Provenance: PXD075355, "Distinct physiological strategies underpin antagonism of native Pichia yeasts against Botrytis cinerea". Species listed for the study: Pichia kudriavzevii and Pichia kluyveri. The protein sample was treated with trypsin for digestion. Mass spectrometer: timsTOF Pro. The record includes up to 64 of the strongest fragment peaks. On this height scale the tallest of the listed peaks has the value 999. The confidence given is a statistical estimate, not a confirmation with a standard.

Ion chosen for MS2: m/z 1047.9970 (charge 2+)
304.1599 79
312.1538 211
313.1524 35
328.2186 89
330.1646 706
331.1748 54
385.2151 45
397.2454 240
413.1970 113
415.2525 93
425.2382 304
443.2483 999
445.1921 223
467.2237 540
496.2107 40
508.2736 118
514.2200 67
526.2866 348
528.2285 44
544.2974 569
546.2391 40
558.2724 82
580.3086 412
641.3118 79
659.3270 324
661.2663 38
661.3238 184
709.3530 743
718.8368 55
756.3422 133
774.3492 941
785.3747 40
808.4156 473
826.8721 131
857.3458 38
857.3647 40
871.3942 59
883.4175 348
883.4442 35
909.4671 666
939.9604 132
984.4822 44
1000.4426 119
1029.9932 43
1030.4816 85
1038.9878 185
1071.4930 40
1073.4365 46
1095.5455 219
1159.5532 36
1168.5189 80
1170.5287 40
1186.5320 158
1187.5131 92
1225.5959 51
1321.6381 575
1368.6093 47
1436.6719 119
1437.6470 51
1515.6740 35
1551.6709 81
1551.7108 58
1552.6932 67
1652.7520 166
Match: ESIITDDPEWTVELYER - high
Modifications: none; Chemical formula: C93H139N21O34; Precursor mass error: +0.1 ppm; Bond coverage: 14 of 16; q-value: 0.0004; Observed mass: 2093.979 Da; Stretches of unproven order: E1-S2, E16-R17
Fragment ions:
y2 304.1599
b3-H2O 312.1538
b3 330.1646
a4 415.2525
b4-H2O 425.2382
b4 443.2483
internal ITDD 445.1921
y3 467.2237
b5-H2O 526.2866
b5 544.2974
y4 580.3086
b6-H2O 641.3118
b6 659.3270
y10++ 661.3238
y5 709.3530
y11++ 718.8368
b7-H2O 756.3422
b7 774.3492
y6 808.4156
y13++ 826.8721
b8 871.3942
y14++ 883.4175
y7 909.4671
y15++ 939.9604
b9 1000.4426
parent-H2O++ 1038.9878
y8 1095.5455
b10-H2O 1168.5189
b10 1186.5320
y10 1321.6381
b12-H2O 1368.6093
y11 1436.6719
b13 1515.6740
y12 1551.7108
y13 1652.7520